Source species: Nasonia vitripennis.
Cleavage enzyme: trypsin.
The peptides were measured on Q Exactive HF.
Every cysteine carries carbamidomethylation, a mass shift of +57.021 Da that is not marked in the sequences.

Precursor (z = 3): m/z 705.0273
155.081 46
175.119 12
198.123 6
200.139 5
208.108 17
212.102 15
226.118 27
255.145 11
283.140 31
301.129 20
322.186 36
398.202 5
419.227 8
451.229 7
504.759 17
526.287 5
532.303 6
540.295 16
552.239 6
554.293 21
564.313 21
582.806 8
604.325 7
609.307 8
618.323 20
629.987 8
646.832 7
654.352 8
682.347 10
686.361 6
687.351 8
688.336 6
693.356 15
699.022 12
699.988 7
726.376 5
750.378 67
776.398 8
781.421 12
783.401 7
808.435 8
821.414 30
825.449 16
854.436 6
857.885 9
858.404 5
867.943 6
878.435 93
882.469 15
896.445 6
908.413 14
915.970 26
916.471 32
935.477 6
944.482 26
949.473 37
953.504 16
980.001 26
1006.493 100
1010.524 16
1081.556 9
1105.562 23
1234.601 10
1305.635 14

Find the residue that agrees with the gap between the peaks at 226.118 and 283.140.
Subtraction gives 57.022, which matches the residue mass of glycine (G) (57.021).

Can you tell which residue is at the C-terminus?
It is arginine (R).

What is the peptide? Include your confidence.
1. GPAGPGDKKAEVGAGAGELEFR, firm, 99%

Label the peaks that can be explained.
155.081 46 b2
175.119 12 y1
198.123 6 a3
200.139 5 int(KA)
208.108 17 b3-18
212.102 15 int(GPG)
226.118 27 b3
255.145 11 a4
283.140 31 b4
301.129 20 ?
322.186 36 y2
398.202 5 int(PGDK)
419.227 8 ?
451.229 7 y3
504.759 17 b11^2+
526.287 5 ?
532.303 6 ?
540.295 16 ?
552.239 6 b7
554.293 21 b12^2+
564.313 21 y4
582.806 8 b13^2+
604.325 7 ?
609.307 8 ?
618.323 20 b14^2+
629.987 8 y19^3+
646.832 7 b15^2+
654.352 8 ?
682.347 10 b16^2+
686.361 6 ?
687.351 8 ?
688.336 6 ?
693.356 15 y5
699.022 12 prec-18^3+
699.988 7 ?
726.376 5 ?
750.378 67 y6
776.398 8 ?
781.421 12 y15^2+
783.401 7 ?
808.435 8 b9
821.414 30 y7
825.449 16 ?
854.436 6 ?
857.885 9 ?
858.404 5 ?
867.943 6 ?
878.435 93 y8
882.469 15 ?
896.445 6 b20^2+
908.413 14 ?
915.970 26 y18^2+
916.471 32 y18^2+ isotope
935.477 6 y19-18^2+
944.482 26 y19^2+
949.473 37 y9
953.504 16 ?
980.001 26 y20^2+
1006.493 100 y10
1010.524 16 ?
1081.556 9 ?
1105.562 23 y11
1234.601 10 y12
1305.635 14 y13